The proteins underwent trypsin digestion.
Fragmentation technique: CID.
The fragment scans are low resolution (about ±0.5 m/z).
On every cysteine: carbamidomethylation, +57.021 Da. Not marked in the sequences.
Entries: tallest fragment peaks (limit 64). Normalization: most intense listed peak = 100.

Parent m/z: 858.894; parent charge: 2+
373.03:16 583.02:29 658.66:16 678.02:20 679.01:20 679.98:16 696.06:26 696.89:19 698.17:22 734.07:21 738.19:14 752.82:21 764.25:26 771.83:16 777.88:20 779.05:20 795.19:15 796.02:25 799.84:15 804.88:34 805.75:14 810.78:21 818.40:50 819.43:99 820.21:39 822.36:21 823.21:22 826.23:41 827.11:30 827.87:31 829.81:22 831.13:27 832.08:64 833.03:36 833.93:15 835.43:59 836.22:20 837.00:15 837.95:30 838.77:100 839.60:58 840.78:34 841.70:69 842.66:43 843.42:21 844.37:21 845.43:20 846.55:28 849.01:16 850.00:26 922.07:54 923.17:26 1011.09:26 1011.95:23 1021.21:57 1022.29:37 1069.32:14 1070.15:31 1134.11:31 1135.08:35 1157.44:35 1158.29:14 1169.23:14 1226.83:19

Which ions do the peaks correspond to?
373.03: y(3), 583.02: b(5), 678.02: b(6)-H2O, 696.06: b(6), 764.25: y(6), 795.19: b(7), 835.43: y(7), 850.00: precursor-H2O 2+, 922.07: y(8), 923.17: y(8) M+1, 1021.21: y(9), 1022.29: y(9) M+1, 1134.11: y(10)

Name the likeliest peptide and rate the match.
SYM(ox)NAIVSAFEDPEK (confidence 0.99)

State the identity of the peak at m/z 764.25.
What appears at m/z 764.25 is y(6), namely the last 6 residues (FEDPEK), charge 1+.